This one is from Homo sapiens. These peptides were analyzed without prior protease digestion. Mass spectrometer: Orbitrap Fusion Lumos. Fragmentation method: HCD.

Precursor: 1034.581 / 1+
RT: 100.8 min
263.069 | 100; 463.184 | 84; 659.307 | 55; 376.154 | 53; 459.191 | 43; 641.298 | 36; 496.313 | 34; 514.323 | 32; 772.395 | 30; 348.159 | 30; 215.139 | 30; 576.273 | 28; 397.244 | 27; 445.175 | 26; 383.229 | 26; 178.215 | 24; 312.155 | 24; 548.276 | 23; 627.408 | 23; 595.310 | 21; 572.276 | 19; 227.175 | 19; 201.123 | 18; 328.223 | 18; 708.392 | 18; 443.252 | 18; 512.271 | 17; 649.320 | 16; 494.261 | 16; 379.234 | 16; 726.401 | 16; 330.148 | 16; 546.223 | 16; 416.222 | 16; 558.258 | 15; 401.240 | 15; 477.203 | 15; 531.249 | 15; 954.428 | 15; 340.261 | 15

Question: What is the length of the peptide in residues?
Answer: Length: 9 residues.

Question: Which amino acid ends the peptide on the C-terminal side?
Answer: Leucine or isoleucine [L/I].

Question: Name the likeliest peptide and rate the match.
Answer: SLM[Oxidation]DLTLLL
ID confidence: confident

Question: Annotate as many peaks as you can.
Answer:
- b4, 463.184
- b6-H2O, 659.307
- internal-LM[Oxidation]D, 376.154
- b7-H2O, 772.395
- b3, 348.159
- b5, 576.273
- b4-H2O, 445.175
- a5, 548.276
- y2-H2O, 227.175
- b2, 201.123
- internal-LTL, 328.223
- internal-DLTL, 443.252
- b5-CH4SO, 512.271
- b7-CH4SO, 726.401
- b5-H2O, 558.258
- internal-M[Oxidation]DLT, 477.203
- y3-H2O, 340.261

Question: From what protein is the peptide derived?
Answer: Tubulin-specific chaperone D (TBCD, Q9BTW9), residues 878 to 886.

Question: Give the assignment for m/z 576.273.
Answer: What appears at m/z 576.273 is b5, namely the first 5 residues (SLMDL), charge 1+.